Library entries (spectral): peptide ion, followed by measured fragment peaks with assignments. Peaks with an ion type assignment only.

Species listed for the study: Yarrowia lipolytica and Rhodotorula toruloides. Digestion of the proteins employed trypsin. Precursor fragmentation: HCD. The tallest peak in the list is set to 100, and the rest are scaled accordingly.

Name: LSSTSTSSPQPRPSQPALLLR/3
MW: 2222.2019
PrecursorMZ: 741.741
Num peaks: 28
161.091 3 int(ST-28)
171.075 6 int(ST-18)
173.127 13 a2
175.118 4 y1
183.112 3 b2-18
189.086 3 int(ST)
201.122 13 b2
226.118 2 int(PQ)
270.144 9 b3-18
371.192 5 b4-18
458.222 2 b5-18
624.381 13 y11(2+)
682.458 3 y6
688.414 2 y12(2+)
736.938 69 y13(2+)
780.453 38 y14(2+)
823.969 70 y15(2+)
865.485 3 y16-18(2+)
874.493 74 y16(2+)
909.011 7 y17-18(2+)
918.009 100 y17(2+)
959.525 3 y18-18(2+)
968.532 47 y18(2+)
1003.048 5 y19-18(2+)
1012.048 80 y19(2+)
1046.559 6 y20-18(2+)
1055.564 46 y20(2+)
1230.722 4 y11-17
Confidence in the match: 99%

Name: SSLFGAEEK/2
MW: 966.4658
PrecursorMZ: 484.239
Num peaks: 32
120.080 8 immonium F
129.065 7 int(GA)
129.102 4 y1-18
130.086 2 y1-17
147.076 18 a2
147.112 5 y1
157.060 2 b2-18
173.128 7 int(SL-28)
175.071 16 b2
201.124 3 int(SL)
205.097 1 int(FG)
233.165 11 int(LF-28)
258.109 2 int(GAE)
258.145 5 y2-18
259.092 2 int(EE)
260.159 2 a3
261.160 3 int(LF)
270.145 31 b3-18
276.155 9 y2
288.155 7 b3
340.667 3 y6(2+)
387.189 4 y3-18
397.209 7 y7(2+)
407.225 2 a4
435.226 1 b4
475.234 5 prec-18(2+)
515.241 1 y5-18
533.257 61 y5
662.313 2 y6-18
680.325 100 y6
793.409 41 y7
880.440 6 y8
Confidence in the match: 99%